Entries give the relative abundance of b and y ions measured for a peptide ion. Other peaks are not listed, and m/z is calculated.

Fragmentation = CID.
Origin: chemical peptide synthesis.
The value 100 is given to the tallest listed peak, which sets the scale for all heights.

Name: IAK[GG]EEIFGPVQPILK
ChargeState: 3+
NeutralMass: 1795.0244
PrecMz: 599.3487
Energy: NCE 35
Mz: [499.805, 806.459, 397.760, 794.513, 426.271, 798.436, 851.535, 470.334, 501.766, 685.352, 473.256, 427.266, 556.309, 945.504, 1002.525, 825.467, 697.461, 768.925, 841.977, 998.603, 663.856, 399.721, 260.197, 185.128, 373.281, 550.293, 187.144, 620.869, 712.383, 299.700, 343.179, 214.137, 278.658]
y: [100, 94, 72, 68, 56, 55, 46, 34, 30, 29, 26, 25, 24, 24, 24, 18, 17, 14, 13, 13, 12, 8, 7, 6, 6, 6, 5, 5, 5, 4, 2, 1, 1]
label: ["y9++", "y13++", "y7++", "y7", "y8++", "b6", "y8", "y4", "b8++", "b5", "b7++", "b3", "b4", "b7", "b8", "b14++", "y6", "b13++", "y14++", "y9", "b11++", "b6++", "y2", "b2", "y3", "b9++", "y3++", "y11++", "b12++", "y5++", "b5++", "b3++", "b4++"]

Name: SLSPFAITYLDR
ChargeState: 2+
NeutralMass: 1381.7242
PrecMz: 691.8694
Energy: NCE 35
Mz: [548.295, 591.811, 1095.583, 667.341, 1182.615, 780.425, 566.293, 851.462, 288.155, 603.314, 716.398, 403.230, 817.445, 998.531, 290.146, 201.123, 499.769, 532.277, 1093.593, 980.509]
y: [100, 88, 37, 31, 20, 18, 12, 10, 8, 8, 8, 5, 4, 4, 3, 2, 2, 2, 2, 1]
label: ["y9++", "y10++", "y9", "y5", "y10", "y6", "y4", "y7", "b3", "b6", "b7", "y3", "b8", "y8", "y2", "b2", "y8++", "b5", "b10", "b9"]

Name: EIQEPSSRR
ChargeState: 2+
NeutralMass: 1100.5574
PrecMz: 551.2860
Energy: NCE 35
Mz: [486.765, 301.672, 602.337, 927.453, 430.223, 175.119, 500.235, 371.193, 731.379, 366.193]
y: [100, 38, 38, 13, 10, 8, 8, 5, 5, 3]
label: ["y8++", "y5++", "y5", "b8", "y7++", "y1", "b4", "b3", "y6", "y6++"]

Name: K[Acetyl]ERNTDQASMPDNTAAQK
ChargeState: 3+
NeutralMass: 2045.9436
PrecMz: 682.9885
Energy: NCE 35
Mz: [844.416, 422.712, 602.275, 536.755, 493.239, 1203.542, 488.232, 1062.488, 975.456, 650.801, 671.347, 950.926, 531.748, 631.296, 632.336, 457.720, 747.363, 786.374, 815.860, 851.378, 985.470, 1072.502, 346.208, 374.185, 518.293, 567.266, 570.299, 886.897, 914.433, 285.653, 393.691, 417.246, 1133.526]
y: [100, 35, 26, 13, 11, 10, 8, 8, 7, 6, 6, 5, 4, 4, 4, 3, 3, 3, 3, 3, 3, 3, 2, 2, 2, 2, 2, 2, 2, 1, 1, 1, 1]
label: ["y8", "y8++", "b10++", "b9++", "b8++", "b10", "y9++", "y10", "y9", "b11++", "b5", "b17++", "y10++", "y12++", "y6", "b7++", "y7", "b6", "b14++", "b15++", "b8", "b9", "y3", "y7++", "y5", "y11++", "b4", "b16++", "b7", "b4++", "b6++", "y4", "y11"]

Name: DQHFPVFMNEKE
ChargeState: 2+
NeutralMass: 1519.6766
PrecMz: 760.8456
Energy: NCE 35
Mz: [993.471, 639.303, 703.332, 1140.539, 528.220, 687.319, 724.341, 381.152, 797.350, 1245.536, 1002.450, 650.281, 871.410, 497.239, 1277.598, 501.729, 519.241, 276.155, 1116.493, 405.198, 570.773, 623.271, 896.418, 244.093, 399.179, 625.273, 558.750, 1373.631]
y: [100, 42, 32, 29, 28, 26, 22, 20, 14, 13, 12, 11, 10, 9, 7, 6, 6, 4, 4, 3, 3, 3, 3, 2, 2, 2, 1, 1]
label: ["y8", "y10++", "y11++", "y9", "b4", "b11++", "b6", "b3", "y6", "b10", "b8", "y5", "b7", "y8++", "y10", "b8++", "y4", "y2", "b9", "y3", "y9++", "b10++", "y7", "b2", "y6++", "b5", "b9++", "b11"]

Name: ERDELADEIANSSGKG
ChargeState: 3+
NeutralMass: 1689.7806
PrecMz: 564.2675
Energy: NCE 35
Mz: [536.251, 620.300, 549.263, 479.709, 958.411, 672.307, 744.334, 628.791, 435.220, 714.342, 715.823, 808.382, 733.384, 571.770, 261.156, 489.230, 348.188, 367.196, 415.188, 643.305, 829.369, 530.221, 357.674, 401.178, 781.376, 862.427, 1071.495, 204.134, 310.654, 431.717, 977.453]
y: [100, 73, 42, 31, 31, 19, 19, 17, 15, 15, 15, 15, 14, 12, 10, 10, 8, 7, 7, 7, 7, 5, 3, 3, 3, 3, 3, 2, 2, 2, 2]
label: ["b9++", "y7", "y6", "b8++", "b8", "b12++", "b14++", "b11++", "y5", "b6", "b13++", "b15++", "y8", "b10++", "y3", "y10++", "y4", "y8++", "b7++", "b5", "b7", "b4", "b6++", "b3", "y15++", "y9", "b9", "y2", "y7++", "y9++", "y10"]

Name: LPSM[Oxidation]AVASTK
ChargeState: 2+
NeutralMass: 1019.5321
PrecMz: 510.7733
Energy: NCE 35
Mz: [454.231, 810.403, 406.230, 445.212, 576.335, 211.144, 335.193, 723.371, 907.455, 248.160, 615.317, 686.354, 505.298]
y: [100, 17, 12, 10, 10, 4, 4, 4, 4, 2, 2, 2, 1]
label: ["y9++", "y8", "y4", "b4", "y6", "b2", "y3", "y7", "y9", "y2", "b6", "b7", "y5"]

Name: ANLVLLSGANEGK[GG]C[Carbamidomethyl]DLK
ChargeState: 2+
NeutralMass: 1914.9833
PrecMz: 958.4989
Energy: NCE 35
Mz: [1292.590, 1205.558, 1405.674, 1077.499, 834.414, 1518.758, 1148.536, 535.254, 759.883, 1082.584, 1656.801, 511.324, 624.408, 809.417, 1381.743, 711.440, 299.171, 398.240, 839.499, 777.392, 865.959, 1769.885, 646.799, 703.341, 375.224, 768.461, 828.904, 885.446, 1541.774, 1617.827, 922.980, 963.456, 1139.605, 539.253, 771.391]
y: [100, 80, 45, 36, 32, 27, 22, 17, 14, 14, 13, 12, 12, 11, 11, 9, 8, 8, 8, 7, 5, 5, 4, 4, 3, 3, 3, 3, 3, 3, 2, 2, 2, 1, 1]
label: ["y11", "y10", "y12", "y8", "y6", "y13", "y9", "y4", "y13++", "b11", "b15", "b5", "b6", "y14++", "b13", "b7", "b3", "b4", "b9", "y5", "y15++", "b16", "y11++", "y12++", "y3", "b8", "b15++", "b16++", "b14", "y14", "y16++", "y7", "b12", "y8++", "b14++"]

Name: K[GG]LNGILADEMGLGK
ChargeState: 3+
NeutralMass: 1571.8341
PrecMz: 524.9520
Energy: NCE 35
Mz: [467.239, 640.378, 749.350, 410.697, 685.361, 412.753, 820.387, 377.235, 505.280, 753.462, 470.272, 374.240, 634.323, 600.308, 204.134, 609.313, 375.179, 628.819, 933.471, 713.872, 320.692, 317.218, 356.229, 534.788, 552.292, 824.499, 317.665, 253.144, 939.526]
y: [100, 75, 69, 67, 60, 57, 47, 40, 39, 38, 33, 32, 22, 21, 20, 17, 14, 14, 14, 13, 11, 10, 10, 8, 5, 5, 3, 1, 1]
label: ["y9++", "b5", "y7", "y8++", "b12++", "b7++", "y8", "b6++", "y5", "b6", "b3", "y4", "y6", "b10++", "y2", "y12++", "y7++", "b11++", "y9", "b13++", "b5++", "y3", "b2", "b9++", "y11++", "b7", "y6++", "y5++", "b8"]

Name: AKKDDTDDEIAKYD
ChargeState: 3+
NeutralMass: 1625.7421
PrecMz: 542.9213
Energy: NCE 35
Mz: [496.240, 445.199, 509.720, 609.324, 738.367, 566.262, 714.312, 387.685, 747.360, 665.828, 425.203, 601.780, 853.394, 297.108, 484.714, 558.288, 774.363, 200.139, 1018.432, 443.261, 427.201, 889.390, 279.648, 305.166, 659.336, 369.687, 328.234, 330.172, 535.238, 592.751, 778.360, 968.421, 1131.516, 1202.554, 213.105, 650.265]
y: [100, 44, 43, 36, 25, 22, 20, 19, 19, 15, 13, 13, 13, 11, 11, 10, 10, 9, 9, 8, 6, 6, 5, 5, 5, 4, 3, 2, 2, 2, 2, 2, 2, 2, 1, 1]
label: ["y4", "b8++", "b9++", "y5", "y6", "b10++", "y12++", "b7++", "b13++", "b12++", "y3", "b11++", "y7", "y2", "y8++", "b5", "b7", "b2", "b9", "b4", "y7++", "b8", "b5++", "y5++", "b6", "y6++", "b3", "b6++", "y9++", "y10++", "y13++", "y8", "b10", "b11", "y3++", "y11++"]

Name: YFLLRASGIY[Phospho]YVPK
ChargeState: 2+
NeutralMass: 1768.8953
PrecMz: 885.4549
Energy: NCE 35
Mz: [1526.744, 764.445, 1021.583, 693.408, 632.810, 714.342, 1264.613, 1427.676, 749.327, 851.477, 1006.465, 730.389, 919.432, 1077.502, 343.234, 506.297, 311.139, 673.847, 862.411, 908.499, 424.223, 617.305, 803.923, 812.402, 1233.603]
y: [100, 13, 13, 11, 10, 10, 10, 10, 9, 9, 8, 6, 6, 6, 4, 4, 3, 3, 3, 3, 2, 2, 2, 1, 1]
label: ["b12", "b6", "b9", "b5", "b10++", "b11++", "b10", "b11", "y5", "b7", "y8", "y12++", "y7", "y9", "y3", "y4", "b2", "y11++", "y6", "b8", "b3", "y10++", "y13++", "b13++", "y10"]

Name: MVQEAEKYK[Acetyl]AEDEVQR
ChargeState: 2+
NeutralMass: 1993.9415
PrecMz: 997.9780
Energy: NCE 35
Mz: [1179.564, 1016.501, 846.395, 1307.659, 531.289, 979.455, 1464.667, 1149.561, 1436.702, 646.315, 775.358, 1507.739, 882.924, 846.893, 654.333, 688.297, 1220.598, 402.246, 754.373, 1349.641, 818.894, 816.392, 1636.781, 488.217, 559.254, 932.458, 1593.710, 1692.779, 1820.837, 359.175, 303.178, 732.837, 1764.840]
y: [100, 60, 52, 51, 36, 36, 27, 25, 24, 23, 20, 18, 15, 12, 11, 11, 10, 9, 9, 8, 7, 6, 6, 5, 5, 5, 4, 4, 4, 3, 2, 2, 1]
label: ["y9", "y8", "y7", "y10", "y4", "b8", "b12", "b9", "y11", "y5", "y6", "y12", "y14++", "b14++", "y10++", "b6", "b10", "y3", "y12++", "b11", "y13++", "b7", "y13", "b4", "b5", "y15++", "b13", "b14", "b15", "b3", "y2", "b12++", "y14"]